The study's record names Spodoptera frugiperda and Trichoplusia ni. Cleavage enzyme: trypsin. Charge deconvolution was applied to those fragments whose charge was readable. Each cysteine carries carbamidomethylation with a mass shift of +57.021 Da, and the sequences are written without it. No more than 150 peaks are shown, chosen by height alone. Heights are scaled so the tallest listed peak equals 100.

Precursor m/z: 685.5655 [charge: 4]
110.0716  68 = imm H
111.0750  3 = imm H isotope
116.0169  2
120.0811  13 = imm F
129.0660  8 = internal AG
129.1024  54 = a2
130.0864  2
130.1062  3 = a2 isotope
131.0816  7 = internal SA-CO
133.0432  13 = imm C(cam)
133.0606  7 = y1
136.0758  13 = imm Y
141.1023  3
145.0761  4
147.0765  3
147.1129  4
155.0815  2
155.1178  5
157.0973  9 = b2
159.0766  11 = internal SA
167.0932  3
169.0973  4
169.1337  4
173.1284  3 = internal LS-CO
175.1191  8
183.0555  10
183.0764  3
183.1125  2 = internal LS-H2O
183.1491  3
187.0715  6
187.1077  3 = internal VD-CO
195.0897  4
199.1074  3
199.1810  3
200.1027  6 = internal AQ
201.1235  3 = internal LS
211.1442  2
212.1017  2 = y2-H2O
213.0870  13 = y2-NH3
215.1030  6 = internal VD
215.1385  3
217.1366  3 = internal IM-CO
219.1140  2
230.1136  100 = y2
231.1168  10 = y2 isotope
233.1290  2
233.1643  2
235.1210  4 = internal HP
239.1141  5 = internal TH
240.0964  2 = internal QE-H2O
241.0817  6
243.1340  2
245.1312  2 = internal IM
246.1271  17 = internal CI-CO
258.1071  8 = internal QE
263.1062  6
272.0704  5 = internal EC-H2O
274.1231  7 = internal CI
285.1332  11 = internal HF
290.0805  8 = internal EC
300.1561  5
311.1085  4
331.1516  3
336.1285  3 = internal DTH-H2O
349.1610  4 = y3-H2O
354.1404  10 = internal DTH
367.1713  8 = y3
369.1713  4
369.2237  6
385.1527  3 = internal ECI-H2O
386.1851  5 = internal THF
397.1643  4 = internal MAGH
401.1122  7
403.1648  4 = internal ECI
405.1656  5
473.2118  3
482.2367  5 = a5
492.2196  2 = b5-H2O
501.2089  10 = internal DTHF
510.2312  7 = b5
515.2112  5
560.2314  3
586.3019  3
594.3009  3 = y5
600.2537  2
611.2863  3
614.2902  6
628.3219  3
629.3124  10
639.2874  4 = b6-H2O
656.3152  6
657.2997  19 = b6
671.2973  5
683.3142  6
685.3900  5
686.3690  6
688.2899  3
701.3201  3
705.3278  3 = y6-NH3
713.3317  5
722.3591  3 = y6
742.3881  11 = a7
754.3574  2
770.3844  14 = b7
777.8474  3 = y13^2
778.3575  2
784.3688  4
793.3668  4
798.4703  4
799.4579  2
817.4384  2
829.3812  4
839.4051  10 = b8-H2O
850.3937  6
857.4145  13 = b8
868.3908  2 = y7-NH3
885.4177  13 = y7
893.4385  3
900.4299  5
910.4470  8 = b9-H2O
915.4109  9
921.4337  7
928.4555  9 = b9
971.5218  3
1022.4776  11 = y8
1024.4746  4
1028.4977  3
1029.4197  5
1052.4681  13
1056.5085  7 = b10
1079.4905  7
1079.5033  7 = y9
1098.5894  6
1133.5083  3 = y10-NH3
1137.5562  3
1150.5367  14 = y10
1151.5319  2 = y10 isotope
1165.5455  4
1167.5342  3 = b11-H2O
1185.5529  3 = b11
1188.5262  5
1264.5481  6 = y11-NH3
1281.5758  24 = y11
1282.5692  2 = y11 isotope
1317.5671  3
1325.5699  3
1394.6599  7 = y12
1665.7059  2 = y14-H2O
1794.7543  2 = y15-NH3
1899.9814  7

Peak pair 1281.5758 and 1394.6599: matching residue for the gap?
The two peaks differ by 113.0841; this matches leucine or isoleucine (L/I), residue mass 113.0841.

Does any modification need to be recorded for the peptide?
Modifications to report: none.

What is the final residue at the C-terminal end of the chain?
N (asparagine).

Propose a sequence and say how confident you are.
1) GVDTHFLSAQECIMAGHYQNLHPN, probability 99%